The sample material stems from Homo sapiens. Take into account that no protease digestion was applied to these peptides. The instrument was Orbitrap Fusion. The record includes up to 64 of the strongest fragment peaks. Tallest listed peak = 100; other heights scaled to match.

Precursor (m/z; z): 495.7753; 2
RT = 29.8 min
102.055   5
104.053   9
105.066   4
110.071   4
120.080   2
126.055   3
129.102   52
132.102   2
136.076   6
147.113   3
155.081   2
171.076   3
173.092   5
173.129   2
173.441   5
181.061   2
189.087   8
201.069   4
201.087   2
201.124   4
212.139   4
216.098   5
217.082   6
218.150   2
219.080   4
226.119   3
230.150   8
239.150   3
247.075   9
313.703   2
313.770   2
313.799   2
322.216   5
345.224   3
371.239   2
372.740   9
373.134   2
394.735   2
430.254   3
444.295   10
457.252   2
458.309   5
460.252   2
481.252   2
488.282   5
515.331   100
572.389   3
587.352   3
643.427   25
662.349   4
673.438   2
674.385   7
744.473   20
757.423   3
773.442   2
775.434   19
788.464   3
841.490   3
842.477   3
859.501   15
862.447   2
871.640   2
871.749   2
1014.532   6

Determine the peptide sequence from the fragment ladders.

The neutral mass is 989.536 Da for the 2+ precursor at m/z 495.7753.

y ions, from the C-terminus, starting at water plus a proton (19.018):
y? 345.224: +326.206 = a gap, not read here
y? 458.309: +113.085 = L/I
y? 515.331: +57.022 = G
y? 643.427: +128.096 = K
y? 744.473: +101.046 = T
y? 859.501: +115.028 = D
What is left from the last y ion to MH+: 131.04 = M

That gives MDTKGL[gap 326.206]; these steps do not settle the rest. Leu and Ile weigh the same, so both are written L.

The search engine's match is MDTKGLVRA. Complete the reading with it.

VRA weighs 326.207, for the gap of 326.206.
Total: 989.533 Da calculated, 989.536 Da from the precursor.

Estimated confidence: 0.99
Peak assignments:
  104.053 imm(M)
  189.087 int DT-CO
  212.139 int TK-H2O
  217.082 int DT
  219.080 a2
  230.150 int TK
  247.075 b2
  313.703 y6-NH3++
  322.216 y6++
  345.224 y3
  372.740 y7++
  430.254 y8++
  458.309 y4
  515.331 y5
  643.427 y6
  744.473 y7
  841.490 y8-H2O
  842.477 y8-NH3
  859.501 y8